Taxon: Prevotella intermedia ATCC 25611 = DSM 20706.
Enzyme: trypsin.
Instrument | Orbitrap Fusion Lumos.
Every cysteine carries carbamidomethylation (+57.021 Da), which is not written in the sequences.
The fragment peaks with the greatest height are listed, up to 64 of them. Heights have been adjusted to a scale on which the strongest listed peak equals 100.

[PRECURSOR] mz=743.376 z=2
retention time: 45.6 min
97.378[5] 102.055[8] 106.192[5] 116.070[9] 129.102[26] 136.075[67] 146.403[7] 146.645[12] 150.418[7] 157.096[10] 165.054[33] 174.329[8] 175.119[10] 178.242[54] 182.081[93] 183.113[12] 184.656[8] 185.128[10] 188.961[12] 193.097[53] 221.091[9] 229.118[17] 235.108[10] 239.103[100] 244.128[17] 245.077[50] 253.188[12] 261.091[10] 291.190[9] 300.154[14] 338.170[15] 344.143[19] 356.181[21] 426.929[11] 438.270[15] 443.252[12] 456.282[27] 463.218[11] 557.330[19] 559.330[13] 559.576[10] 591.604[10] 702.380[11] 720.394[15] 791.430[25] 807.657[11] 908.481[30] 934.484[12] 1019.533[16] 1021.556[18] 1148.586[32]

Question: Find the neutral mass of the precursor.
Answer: It is 1484.737 Da, since (m/z − 1.00728) × 2 gives that value.

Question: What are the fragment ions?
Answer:
182.081: y1 +Y
239.103: y2 +G
338.170: y3 +V
456.282: b4
557.330: b5 +T
720.394: b6 +Y
791.430: b7 +A
1019.533: b9 +LD
1148.586: b10 +E
221.091: y2-H2O
438.270: b4-H2O
702.380: b6-H2O
129.102: internal-VG-CO
157.096: internal-VG
185.128: internal-AL
229.118: internal-LD
235.108: internal-YA
244.128: internal-DK
245.077: internal-DE
300.154: internal-ALD
344.143: internal-DEV
463.218: internal-YALD
102.055: imm E
136.075: imm Y

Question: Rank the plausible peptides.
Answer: VDKLTYALDEVGY - 0.99